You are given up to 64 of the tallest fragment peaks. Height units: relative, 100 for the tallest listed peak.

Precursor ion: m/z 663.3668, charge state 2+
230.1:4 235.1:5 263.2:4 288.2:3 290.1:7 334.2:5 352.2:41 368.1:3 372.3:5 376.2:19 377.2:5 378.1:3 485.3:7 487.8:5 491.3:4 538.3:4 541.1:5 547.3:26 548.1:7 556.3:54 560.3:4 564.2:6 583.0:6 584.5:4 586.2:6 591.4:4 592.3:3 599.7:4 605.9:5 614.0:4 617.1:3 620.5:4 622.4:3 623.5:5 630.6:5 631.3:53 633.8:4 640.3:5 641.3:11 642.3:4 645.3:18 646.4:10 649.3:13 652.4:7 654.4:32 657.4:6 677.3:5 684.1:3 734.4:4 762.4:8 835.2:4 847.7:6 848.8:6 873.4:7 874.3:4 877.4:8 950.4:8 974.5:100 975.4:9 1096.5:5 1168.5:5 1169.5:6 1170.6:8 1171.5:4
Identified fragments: b3-H2O = 334.2; b3 = 352.2; y1 = 376.2; y1 iso1 = 377.2; y7^2 = 487.8; y2 = 491.3; y8-H2O^2 = 547.3; y8^2 = 556.3; b5 = 564.2; y3 = 592.3; y4-H2O = 631.3; y4 = 649.3; p-H2O^2 = 654.4; b6 = 677.3; b7 = 734.4; y5 = 762.4; y6 = 877.4; b9 = 950.4; y7 = 974.5; y7 iso1 = 975.4
First choice: TLHPDLGTDK[+229.1629] - 99%
Mods: a TMT 6/10/11-plex tag on K10
Elemental formula: C55[13C]4H97N14[15N]O19
From protein: L-lactate dehydrogenase A chain (LDHA, P00338)
Taxon: Homo sapiens
Neutral mass: 1324.719 Da

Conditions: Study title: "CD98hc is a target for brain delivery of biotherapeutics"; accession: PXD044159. Species sampled: Homo sapiens. Digestion of the proteins employed trypsin. Fragmentation: CID; instrument: Orbitrap Fusion. Fragment m/z values are accurate only to about 0.5.